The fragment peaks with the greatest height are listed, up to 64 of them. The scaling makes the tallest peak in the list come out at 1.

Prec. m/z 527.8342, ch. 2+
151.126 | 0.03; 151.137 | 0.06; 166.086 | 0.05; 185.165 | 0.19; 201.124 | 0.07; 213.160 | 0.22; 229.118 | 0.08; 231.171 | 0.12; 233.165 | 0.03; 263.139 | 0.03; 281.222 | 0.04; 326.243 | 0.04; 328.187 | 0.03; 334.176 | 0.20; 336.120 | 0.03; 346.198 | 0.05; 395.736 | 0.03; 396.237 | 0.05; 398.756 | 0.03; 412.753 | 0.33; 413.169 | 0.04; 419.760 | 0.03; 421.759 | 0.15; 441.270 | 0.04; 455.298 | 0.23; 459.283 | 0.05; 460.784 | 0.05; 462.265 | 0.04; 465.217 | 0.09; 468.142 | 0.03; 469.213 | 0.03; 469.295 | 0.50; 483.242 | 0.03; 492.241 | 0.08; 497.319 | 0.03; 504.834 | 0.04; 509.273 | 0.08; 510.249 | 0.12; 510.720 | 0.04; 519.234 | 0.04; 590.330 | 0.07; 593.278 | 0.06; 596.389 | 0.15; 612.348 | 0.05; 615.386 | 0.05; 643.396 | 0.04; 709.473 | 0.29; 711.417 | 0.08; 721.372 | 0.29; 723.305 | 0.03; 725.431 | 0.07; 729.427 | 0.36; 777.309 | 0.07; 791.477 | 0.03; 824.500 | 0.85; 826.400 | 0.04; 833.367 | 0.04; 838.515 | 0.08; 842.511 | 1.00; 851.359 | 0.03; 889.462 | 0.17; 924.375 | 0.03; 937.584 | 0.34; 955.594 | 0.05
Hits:
1. VLINRIDLV, 0.99
PTMs: none
Elemental formula: C48H87N13O13
Theoretical neutral mass: 1053.6546 Da
Precursor error: -0.7 ppm
Matched intensity: 66%
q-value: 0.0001
Source protein: Chromodomain-helicase-DNA-binding protein 8 (CHD8, Q9HCK8)
Location: 2159-2167
Observed mass: 1053.654 Da
Ion assignments:
ion	m/z
a2	185.165
ID-CO internal	201.124
b2	213.160
ID internal	229.118
y2	231.171
b3	326.243
y3-H2O	328.187
y3	346.198
b7 2+	412.753
y7 2+	421.759
y4-H2O	441.270
y4	459.283
b8-NH3 2+	460.784
b8 2+	469.295
LINR internal	497.319
b5	596.389
y5	615.386
b6	709.473
y6-H2O	711.417
y6	729.427
b7	824.500
y7	842.511
b8	937.584
y8	955.594
Further peaks fit a co-eluting peptide: KYGIQMPAF/2 at m/z 527.77, with y1 166.086, y3 334.176, y4 465.217, b5 590.330, y5 593.278, b6 721.372, b8 889.462

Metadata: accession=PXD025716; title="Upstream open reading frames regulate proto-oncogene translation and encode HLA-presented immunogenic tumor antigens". organism=Homo sapiens. Protease: none. The technique used to fragment the peptides was CID.